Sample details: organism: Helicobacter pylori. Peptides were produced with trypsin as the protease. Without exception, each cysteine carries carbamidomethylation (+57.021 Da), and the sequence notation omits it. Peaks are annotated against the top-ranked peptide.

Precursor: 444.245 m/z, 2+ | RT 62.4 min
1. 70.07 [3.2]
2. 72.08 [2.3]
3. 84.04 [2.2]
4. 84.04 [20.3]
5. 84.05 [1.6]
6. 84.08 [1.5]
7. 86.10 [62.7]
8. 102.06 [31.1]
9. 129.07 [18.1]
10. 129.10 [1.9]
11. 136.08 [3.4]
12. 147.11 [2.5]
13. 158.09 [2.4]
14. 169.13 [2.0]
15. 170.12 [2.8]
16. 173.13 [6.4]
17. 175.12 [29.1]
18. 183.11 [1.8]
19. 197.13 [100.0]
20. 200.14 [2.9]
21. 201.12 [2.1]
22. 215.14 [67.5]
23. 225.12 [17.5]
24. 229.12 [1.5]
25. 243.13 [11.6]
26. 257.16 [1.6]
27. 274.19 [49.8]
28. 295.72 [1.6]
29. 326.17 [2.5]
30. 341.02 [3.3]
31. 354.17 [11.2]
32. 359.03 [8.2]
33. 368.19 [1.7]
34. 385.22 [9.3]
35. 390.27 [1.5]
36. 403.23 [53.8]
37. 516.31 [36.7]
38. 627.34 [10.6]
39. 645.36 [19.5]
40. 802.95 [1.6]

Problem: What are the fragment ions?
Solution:
V immonium	72.08
E-H2O immonium	84.04
L/I immonium	86.10
a1	102.06
y1-NH3	158.09
y1	175.12
int. EV-CO	201.12
a2	215.14
b2-H2O	225.12
int. EV	229.12
b2	243.13
y2-NH3	257.16
y2	274.19
b3-H2O	354.17
y3-H2O	385.22
y3	403.23
y4	516.31
y5-H2O	627.34
y5	645.36

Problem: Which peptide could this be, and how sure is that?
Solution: EIEIEVR
Est. probability: 99%

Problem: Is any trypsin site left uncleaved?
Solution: The peptide contains none.